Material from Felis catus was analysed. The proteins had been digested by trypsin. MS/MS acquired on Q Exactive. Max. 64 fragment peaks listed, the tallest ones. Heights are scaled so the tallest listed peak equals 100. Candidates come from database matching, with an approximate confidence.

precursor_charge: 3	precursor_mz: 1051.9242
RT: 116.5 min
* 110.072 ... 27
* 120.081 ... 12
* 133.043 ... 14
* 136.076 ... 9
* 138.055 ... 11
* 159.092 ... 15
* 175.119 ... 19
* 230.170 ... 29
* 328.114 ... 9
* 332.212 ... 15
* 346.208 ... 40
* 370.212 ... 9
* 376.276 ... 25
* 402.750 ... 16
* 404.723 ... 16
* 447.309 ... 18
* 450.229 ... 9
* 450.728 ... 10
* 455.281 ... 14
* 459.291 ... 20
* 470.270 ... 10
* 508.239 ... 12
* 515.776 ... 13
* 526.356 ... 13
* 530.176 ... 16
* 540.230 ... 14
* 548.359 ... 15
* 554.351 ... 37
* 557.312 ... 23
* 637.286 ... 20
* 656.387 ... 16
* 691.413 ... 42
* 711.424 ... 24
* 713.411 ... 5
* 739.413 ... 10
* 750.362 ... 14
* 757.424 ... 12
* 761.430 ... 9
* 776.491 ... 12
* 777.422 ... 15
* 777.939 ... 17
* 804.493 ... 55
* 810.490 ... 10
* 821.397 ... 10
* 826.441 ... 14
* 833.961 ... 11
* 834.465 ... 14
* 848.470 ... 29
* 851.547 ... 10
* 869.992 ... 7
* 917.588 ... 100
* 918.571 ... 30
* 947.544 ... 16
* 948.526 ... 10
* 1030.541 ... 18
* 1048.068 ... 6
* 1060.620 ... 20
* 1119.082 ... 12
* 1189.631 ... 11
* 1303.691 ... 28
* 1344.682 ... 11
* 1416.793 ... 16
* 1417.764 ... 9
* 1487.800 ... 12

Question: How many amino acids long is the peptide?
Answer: It has 26 residues.

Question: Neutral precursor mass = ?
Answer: 3152.751 Da, from (m/z − 1.00728) × 3.

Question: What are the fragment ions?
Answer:
175.119: y(1)+
761.430: y(6)+
848.470: y(7)+
947.544: y(8)+
1060.620: y(9)+
1303.691: y(11)+
1416.793: y(12)+
1487.800: y(13)+
1119.082: y(20)++
455.281: b(2)+
554.351: b(3)+
691.413: b(4)+
346.208: b(4)++
804.493: b(5)+
402.750: b(5)++
917.588: b(6)+
459.291: b(6)++
777.422: b(12)++
833.961: b(13)++
526.356: a(3)+
508.239: PPPSE internal
540.230: PPSEE internal
637.286: PPPSEE internal
110.072: H immonium
133.043: C(cam) immonium
230.170: cleaved tag
834.465: b(13)++ M+1

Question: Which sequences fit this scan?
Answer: [+229.1629]-PQVHLLPPPSEELALNELVSLTC[+57.0215]LVR (99%)